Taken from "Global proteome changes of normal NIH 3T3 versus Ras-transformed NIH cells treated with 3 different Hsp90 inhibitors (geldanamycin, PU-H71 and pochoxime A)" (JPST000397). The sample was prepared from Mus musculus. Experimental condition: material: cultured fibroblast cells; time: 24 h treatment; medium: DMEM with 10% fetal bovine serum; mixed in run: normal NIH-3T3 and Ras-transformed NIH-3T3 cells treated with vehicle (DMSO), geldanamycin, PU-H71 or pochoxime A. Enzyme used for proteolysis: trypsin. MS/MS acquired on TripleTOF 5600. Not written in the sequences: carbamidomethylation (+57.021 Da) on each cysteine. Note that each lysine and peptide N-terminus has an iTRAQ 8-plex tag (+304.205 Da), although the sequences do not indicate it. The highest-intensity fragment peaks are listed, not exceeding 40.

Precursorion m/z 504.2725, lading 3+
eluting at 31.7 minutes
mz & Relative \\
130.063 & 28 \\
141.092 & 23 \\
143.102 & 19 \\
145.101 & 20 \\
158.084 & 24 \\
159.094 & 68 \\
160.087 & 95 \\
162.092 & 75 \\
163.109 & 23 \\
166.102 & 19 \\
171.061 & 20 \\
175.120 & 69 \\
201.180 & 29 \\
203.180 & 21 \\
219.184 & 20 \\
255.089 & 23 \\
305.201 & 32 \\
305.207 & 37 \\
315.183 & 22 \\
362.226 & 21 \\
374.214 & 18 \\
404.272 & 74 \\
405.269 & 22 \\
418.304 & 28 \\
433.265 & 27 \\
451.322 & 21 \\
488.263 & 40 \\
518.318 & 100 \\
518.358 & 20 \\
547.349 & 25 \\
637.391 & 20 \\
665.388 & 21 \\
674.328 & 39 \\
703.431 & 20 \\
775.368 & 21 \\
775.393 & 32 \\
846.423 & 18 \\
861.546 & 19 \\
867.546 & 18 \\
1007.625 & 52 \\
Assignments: y1 +R at 175.120 | y3 +QA at 374.214 | y4 +N at 488.263 | y5 +W at 674.328 | y6 +T at 775.393 | y7 +A at 846.423 | b2 +VN at 518.318 | b3 +F at 665.388 | a3 at 637.391 | Imm-W at 159.094
Best match: VNFATWNQAR (99%)
PTMs: only the fixed ones; Error: -2.5 ppm; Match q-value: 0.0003; Source protein: General transcription factor IIF subunit 1 (Gtf2f1, Q3THK3); Protein's organism: Mus musculus; Precursor neutral mass: 1509.796 Da; Residues whose order the peaks leave open: V1-N2, Q8-A9